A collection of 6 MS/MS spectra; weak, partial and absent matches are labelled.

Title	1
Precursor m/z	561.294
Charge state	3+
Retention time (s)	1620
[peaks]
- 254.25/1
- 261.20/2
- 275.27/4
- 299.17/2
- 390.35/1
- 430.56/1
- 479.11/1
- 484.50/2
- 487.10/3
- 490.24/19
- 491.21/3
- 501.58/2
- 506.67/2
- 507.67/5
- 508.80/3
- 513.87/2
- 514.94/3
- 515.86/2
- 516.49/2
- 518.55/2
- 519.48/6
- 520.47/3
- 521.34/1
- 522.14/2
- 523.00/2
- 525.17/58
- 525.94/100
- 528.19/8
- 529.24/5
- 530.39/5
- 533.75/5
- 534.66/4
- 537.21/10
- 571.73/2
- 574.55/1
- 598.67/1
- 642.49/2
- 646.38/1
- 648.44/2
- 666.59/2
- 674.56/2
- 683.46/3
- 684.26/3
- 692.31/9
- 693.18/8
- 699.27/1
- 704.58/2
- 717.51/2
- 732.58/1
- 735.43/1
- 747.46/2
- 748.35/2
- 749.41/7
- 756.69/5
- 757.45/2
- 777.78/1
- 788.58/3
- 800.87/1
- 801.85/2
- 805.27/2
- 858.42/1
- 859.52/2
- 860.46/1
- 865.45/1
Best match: (+57.02)-IKELTYQTEEDKK (confidence 35%)
Explained peaks: 275.27 -> y(2); 519.48 -> y(4); 642.49 -> b(5); 692.31 -> y(11)^2+; 749.41 -> y(6); 756.69 -> y(12)^2+

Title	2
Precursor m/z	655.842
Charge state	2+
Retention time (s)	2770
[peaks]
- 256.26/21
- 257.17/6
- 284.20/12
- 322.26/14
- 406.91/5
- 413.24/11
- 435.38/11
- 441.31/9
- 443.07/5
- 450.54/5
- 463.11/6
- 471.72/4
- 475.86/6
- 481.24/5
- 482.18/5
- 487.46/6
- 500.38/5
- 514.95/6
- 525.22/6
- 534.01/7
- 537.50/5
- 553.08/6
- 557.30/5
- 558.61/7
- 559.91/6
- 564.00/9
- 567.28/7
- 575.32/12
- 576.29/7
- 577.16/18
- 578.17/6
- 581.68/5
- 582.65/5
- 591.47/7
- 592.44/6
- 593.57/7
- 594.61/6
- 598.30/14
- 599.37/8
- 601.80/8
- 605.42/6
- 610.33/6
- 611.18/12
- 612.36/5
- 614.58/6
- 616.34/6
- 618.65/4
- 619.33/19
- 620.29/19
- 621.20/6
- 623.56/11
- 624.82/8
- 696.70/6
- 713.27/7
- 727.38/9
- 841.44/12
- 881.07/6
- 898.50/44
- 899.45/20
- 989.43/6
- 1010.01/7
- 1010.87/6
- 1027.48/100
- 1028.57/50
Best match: (+57.02)-LIEGNEYIFR (confidence 25%) or (+57.02)-LLEGNEYIFR (confidence 25%)
Explained peaks (first sequence): 256.26 -> a(2); 284.20 -> b(2); 322.26 -> y(2); 413.24 -> b(3); 435.38 -> y(3); 567.28 -> b(5)-NH3; 598.30 -> y(4); 713.27 -> b(6); 727.38 -> y(5); 841.44 -> y(6); 898.50 -> y(7); 899.45 -> y(7) M+1; 989.43 -> b(8); 1027.48 -> y(8); 1028.57 -> y(8) M+1

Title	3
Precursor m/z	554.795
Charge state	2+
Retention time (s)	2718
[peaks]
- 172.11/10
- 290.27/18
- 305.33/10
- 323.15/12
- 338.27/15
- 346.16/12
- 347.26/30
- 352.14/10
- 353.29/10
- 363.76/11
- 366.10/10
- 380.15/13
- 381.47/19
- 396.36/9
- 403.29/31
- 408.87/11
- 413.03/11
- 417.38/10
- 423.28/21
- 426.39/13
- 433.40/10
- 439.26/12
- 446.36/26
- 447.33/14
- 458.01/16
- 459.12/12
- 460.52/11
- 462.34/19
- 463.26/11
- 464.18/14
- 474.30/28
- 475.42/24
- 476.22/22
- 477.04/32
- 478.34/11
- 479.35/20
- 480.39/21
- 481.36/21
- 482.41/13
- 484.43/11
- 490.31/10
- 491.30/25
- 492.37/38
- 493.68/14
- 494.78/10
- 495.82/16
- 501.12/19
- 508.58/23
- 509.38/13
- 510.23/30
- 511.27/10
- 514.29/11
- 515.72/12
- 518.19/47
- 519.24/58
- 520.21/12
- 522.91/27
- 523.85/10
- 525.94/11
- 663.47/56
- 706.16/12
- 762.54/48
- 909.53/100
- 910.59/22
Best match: (+57.02)-AAM(+15.99)VLFLDR (confidence 55%)
Explained peaks: 172.11 -> a(2); 290.27 -> y(2); 347.26 -> b(3); 403.29 -> y(3); 446.36 -> b(4); 663.47 -> y(5); 762.54 -> y(6); 909.53 -> y(7); 910.59 -> y(7) M+1

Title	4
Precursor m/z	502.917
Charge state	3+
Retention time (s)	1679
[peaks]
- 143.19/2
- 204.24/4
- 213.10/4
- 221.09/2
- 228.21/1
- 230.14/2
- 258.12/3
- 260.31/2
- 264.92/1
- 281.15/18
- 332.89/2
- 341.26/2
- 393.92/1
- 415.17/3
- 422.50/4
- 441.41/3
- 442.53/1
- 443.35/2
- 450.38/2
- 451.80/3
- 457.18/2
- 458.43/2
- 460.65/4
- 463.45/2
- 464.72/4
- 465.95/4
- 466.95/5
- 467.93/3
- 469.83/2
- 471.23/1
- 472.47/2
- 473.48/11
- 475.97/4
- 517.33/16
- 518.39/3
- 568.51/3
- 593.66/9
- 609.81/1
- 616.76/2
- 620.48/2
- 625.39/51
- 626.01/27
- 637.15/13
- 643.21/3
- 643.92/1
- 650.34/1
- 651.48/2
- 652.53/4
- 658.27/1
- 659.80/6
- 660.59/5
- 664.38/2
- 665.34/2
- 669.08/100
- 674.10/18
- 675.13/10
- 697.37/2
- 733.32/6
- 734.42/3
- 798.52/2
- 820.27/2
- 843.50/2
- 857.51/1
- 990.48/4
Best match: (+57.02)-ISNRPAFM(+15.99)PSEGK (confidence 60%)
Explained peaks: 143.19 -> a(1); 204.24 -> y(2); 258.12 -> b(2); 422.50 -> b(7)^2+; 517.33 -> y(5); 518.39 -> y(5) M+1; 568.51 -> y(10)^2+; 625.39 -> b(5) or y(11)^2+; 652.53 -> b(11)^2+; 669.08 -> y(12)^2+; 843.50 -> b(7); 990.48 -> b(8)

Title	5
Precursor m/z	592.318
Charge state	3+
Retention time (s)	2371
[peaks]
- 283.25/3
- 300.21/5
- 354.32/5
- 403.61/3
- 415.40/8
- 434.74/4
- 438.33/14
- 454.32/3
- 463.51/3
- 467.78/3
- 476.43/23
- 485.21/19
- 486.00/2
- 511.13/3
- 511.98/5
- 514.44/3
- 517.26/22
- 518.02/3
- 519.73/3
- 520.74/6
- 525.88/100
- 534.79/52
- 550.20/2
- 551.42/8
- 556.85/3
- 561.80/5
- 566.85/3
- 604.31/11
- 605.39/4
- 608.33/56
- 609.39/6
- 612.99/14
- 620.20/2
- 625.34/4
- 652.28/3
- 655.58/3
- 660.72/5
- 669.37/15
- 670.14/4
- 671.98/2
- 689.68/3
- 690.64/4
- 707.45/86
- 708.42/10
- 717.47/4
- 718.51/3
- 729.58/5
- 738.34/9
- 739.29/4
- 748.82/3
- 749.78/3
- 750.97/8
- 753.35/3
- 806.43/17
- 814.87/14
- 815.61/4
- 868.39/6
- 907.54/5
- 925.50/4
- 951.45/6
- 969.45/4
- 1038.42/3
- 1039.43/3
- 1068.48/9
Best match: (+57.02)-NKDPLNETVVGLYQK (confidence 70%)
Explained peaks: 300.21 -> b(2); 415.40 -> b(3); 434.74 -> b(7)^2+; 438.33 -> y(3); 454.32 -> y(8)^2+; 476.43 -> b(8)-H2O^2+; 485.21 -> b(8)^2+; 525.88 -> b(9)-H2O^2+; 534.79 -> b(9)^2+; 551.42 -> y(4); 608.33 -> y(5); 609.39 -> y(5) M+1; 612.99 -> b(11)^2+; 625.34 -> b(5); 669.37 -> b(12)^2+; 707.45 -> y(6); 708.42 -> y(6) M+1; 738.34 -> y(13)^2+; 750.97 -> b(13)^2+; 806.43 -> y(7); 814.87 -> b(14)^2+; 868.39 -> b(7); 907.54 -> y(8); 969.45 -> b(8); 1068.48 -> b(9)

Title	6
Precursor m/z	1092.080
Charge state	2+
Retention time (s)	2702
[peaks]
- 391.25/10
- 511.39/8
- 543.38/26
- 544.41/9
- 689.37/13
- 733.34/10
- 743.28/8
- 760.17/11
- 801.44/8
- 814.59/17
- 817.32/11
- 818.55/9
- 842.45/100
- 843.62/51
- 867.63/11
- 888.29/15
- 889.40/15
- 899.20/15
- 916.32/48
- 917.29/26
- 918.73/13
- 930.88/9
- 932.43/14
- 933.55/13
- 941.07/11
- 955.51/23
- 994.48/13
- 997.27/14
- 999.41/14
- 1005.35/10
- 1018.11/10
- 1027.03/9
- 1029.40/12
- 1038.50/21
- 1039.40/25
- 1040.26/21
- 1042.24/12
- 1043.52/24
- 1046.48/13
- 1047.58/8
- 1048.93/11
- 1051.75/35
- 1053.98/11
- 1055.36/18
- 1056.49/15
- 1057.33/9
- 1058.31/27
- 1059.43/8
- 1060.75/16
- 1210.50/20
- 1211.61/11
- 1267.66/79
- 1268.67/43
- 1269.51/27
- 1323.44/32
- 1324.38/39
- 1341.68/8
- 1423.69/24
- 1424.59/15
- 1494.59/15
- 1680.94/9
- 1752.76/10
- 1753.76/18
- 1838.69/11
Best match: (+57.02)-VYAINAAGVGPASLPSDPVTAR (confidence 70%)
Explained peaks: 391.25 -> b(3); 543.38 -> y(5); 544.41 -> y(5) M+1; 689.37 -> b(6); 743.28 -> b(7)-NH3; 760.17 -> b(7); 817.32 -> b(8); 842.45 -> y(8); 843.62 -> y(8) M+1; 916.32 -> b(9); 917.29 -> b(9) M+1; 932.43 -> y(20)^2+; 955.51 -> y(9) or b(10)-H2O; 1210.50 -> y(12) or b(13)-H2O; 1267.66 -> y(13); 1268.67 -> y(13) M+1; 1341.68 -> b(14); 1423.69 -> y(15); 1424.59 -> y(15) M+1; 1494.59 -> y(16)

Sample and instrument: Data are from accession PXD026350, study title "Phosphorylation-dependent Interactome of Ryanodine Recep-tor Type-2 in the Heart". The sample material stems from Mus musculus. The study maps proteins that bind the cardiac ryanodine receptor RyR2 in mouse ventricles and asks how phosphorylation at serine 2814 changes these interactions. Wild-type ventricular lysates were pulled down with anti-RyR2 antibody, IgG isotype control or beads only. Parallel anti-RyR2 pull-downs were done from wild-type, S2814A (non-phosphorylatable) and S2814D (phosphomimetic) knock-in mice. The sample: material: heart ventricle lysate; treatment: anti-RyR2 antibody. Digestion was done with trypsin. The fragmentation method was CID, and the measurements were made on LTQ Orbitrap Discovery. MS2 resolution: low (0.5 m/z tolerance).